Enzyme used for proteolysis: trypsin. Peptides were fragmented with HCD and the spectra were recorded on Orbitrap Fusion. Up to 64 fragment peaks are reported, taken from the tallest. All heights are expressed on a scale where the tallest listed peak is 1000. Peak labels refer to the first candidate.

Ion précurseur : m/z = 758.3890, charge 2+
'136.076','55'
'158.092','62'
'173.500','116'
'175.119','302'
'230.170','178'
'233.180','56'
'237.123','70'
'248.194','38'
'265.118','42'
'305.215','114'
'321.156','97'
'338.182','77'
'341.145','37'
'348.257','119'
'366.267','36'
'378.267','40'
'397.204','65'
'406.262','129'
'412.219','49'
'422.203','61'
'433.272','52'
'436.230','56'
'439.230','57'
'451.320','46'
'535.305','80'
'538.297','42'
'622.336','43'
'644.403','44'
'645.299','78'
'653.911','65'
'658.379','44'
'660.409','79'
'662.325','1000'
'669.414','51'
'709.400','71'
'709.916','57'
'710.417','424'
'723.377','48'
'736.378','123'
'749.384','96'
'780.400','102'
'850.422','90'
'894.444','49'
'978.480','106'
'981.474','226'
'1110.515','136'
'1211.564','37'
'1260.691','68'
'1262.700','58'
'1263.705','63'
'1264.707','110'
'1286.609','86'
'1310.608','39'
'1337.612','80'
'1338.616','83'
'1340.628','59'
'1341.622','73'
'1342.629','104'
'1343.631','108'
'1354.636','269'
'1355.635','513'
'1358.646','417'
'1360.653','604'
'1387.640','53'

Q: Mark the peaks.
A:
ion	m/z
y1	175.119
y9	981.474
y10	1110.515
b1	406.262
b4	736.378
tag ion	305.215
b7	978.480
y7	780.400
y2-17	321.156
precursor-18^2+	749.384
b6	850.422
b2	535.305
y2	338.182
y1-17	158.092
y3-17	422.203
y3	439.230
Y immonium	136.076
y8	894.444
y6	723.377
b3	622.336
y4	538.297
a1	378.267

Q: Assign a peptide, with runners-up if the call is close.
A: (tmtpro)-TESNGGQVTYR
P(correct): 99%
Alternatives: none found

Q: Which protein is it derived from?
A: Upstream stimulatory factor 2 (Usf2, Q63665), residues 70 to 80.